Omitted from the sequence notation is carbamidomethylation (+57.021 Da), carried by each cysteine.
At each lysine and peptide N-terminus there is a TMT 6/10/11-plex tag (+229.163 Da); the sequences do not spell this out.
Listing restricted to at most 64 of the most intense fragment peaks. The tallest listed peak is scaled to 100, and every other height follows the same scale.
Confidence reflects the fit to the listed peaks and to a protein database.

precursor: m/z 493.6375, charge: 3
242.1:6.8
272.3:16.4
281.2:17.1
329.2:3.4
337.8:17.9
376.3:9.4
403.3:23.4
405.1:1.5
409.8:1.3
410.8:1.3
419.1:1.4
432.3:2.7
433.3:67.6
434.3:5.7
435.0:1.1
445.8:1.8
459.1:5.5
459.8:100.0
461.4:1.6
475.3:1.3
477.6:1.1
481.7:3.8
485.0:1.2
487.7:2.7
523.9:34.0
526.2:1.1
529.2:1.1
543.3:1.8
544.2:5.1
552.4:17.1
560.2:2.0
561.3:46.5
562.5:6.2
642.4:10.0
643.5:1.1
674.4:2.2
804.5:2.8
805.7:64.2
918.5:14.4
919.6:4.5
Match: AVEIYIQGK, 50%; alternatively AVELYIQGK, 50%
These differ only by I and L, which have the same mass.
Observed mass: 1477.891 Da
Peak annotations, taking the likeliest candidate: y1 376.3 | y2 433.3 | y3 561.3 | y3++ 281.2 | y4 674.4 | y4++ 337.8 | b4 642.4 | b5++ 403.3 | b6 918.5 | b6++ 459.8 | b7++ 523.9 | b8++ 552.4 | p-H2O+++ 487.7 | y2 M+1 434.3 | y3 M+1 562.5 | b4 M+1 643.5 | b6 M+1 919.6

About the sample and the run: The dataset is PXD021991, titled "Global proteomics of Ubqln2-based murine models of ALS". Species listed for the study: Homo sapiens and Mus musculus. Recorded for this sample: material: hippocampus; tmt channels: Ubqln2 knockout and wild type littermates mixed; method: TMT10-plex SPS-MS3, Orbitrap Fusion; fraction: 1. The sample was digested using trypsin. Fragmentation method: CID. Fragment masses are of low resolution, good to about 0.5 m/z.